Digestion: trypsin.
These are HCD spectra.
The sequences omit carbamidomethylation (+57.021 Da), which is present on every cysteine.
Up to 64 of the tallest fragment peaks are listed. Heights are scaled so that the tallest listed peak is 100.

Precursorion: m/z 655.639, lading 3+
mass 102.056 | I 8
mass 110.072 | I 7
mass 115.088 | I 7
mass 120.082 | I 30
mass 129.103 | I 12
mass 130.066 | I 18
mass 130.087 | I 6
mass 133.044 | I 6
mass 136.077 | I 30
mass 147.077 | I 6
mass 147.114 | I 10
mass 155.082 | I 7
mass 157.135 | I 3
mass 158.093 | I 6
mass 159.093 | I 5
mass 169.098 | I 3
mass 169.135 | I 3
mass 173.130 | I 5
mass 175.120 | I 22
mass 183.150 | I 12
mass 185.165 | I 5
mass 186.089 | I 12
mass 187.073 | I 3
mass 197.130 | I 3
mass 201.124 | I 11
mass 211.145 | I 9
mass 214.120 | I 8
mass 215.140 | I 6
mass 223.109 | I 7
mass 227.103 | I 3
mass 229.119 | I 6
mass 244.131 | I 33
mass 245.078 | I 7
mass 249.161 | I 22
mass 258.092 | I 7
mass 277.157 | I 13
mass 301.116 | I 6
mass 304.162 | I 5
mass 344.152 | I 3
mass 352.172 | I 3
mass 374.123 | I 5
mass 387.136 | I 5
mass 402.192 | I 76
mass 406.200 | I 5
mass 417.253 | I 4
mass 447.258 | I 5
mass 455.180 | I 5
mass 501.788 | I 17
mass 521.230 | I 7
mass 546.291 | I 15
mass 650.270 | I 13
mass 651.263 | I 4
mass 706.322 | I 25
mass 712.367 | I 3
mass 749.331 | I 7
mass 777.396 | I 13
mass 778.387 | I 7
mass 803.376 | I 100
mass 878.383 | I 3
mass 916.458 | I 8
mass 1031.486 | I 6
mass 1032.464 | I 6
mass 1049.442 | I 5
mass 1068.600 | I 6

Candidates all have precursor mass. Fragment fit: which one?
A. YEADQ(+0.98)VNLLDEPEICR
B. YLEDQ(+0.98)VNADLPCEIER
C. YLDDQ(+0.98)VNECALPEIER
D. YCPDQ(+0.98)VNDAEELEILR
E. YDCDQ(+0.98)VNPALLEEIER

B, YLEDQ(+0.98)VNADLPCEIER. Totals of matched b and y ions: 4 for A, 15 for B, 5 for C, 1 for D and 4 for E.

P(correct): 98%
Assignments: E immonium (102.056), C(cam) immonium (133.044), Y immonium (136.077), y1-NH3 (158.093), y1 (175.120), int(LP-CO) (183.150), int(NA) (186.089), int(AD) (187.073), int(Q(+0.98)V-CO) (201.124), int(LP) (211.145), int(VN) (214.120), int(Q(+0.98)V) (229.119), int(ED) (245.078), a2 (249.161), int(PC) (258.092), b2 (277.157), int(NAD) (301.116), y2 (304.162), int(EDQ(+0.98)) (374.123), int(PCE) (387.136), y6^2 (402.192), b3 (406.200), y3 (417.253), b4 (521.230), y4 (546.291), b5 (650.270), y5 (706.322), b6 (749.331), y6 (803.376), y7 (916.458), y8 (1031.486), b9 (1049.442)